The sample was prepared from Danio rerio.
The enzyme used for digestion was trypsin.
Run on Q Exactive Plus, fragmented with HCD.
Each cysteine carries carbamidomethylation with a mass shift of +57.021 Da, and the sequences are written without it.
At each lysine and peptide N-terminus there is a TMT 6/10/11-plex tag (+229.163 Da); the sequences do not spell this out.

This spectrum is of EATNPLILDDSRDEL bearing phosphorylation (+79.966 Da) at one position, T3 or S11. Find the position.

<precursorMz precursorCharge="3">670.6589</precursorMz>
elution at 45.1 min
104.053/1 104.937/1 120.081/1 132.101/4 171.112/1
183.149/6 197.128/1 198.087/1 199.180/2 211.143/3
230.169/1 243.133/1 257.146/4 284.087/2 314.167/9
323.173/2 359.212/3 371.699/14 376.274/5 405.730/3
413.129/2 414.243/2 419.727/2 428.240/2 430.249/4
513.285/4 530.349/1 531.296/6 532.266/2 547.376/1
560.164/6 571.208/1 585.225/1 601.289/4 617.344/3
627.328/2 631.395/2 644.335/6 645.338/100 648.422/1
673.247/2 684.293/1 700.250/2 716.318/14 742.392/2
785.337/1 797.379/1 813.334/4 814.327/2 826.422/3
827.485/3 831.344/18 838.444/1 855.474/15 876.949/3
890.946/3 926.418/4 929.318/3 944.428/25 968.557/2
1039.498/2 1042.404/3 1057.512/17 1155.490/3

Localized to S11: EATNPLILDDS[Phospho]RDEL. It is S11, and not T3, that fits b3 at 531.296, b4 at 645.338 and b6 at 855.474.

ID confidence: 0.99
Marked peaks:
b4	645.338
y8-H3PO4	944.428
y7-H3PO4	831.344
y9-H3PO4	1057.512
b6	855.474
y6-H3PO4	716.318
b3	531.296
internal PL-CO	183.149
y1	132.101
b3-H2O	513.285
y5-H3PO4	601.289
b2	430.249
b14-H3PO4^2	890.946
b13-H3PO4^2	826.422
a4	617.344
y8	1042.404
internal PL	211.143
a6	827.485
y9	1155.490
b1	359.212
y7	929.318
b4-H2O	627.328
b7	968.557
b5	742.392
y4	532.266
tag ion	230.169
y2-H2O	243.133
b6-NH3	838.444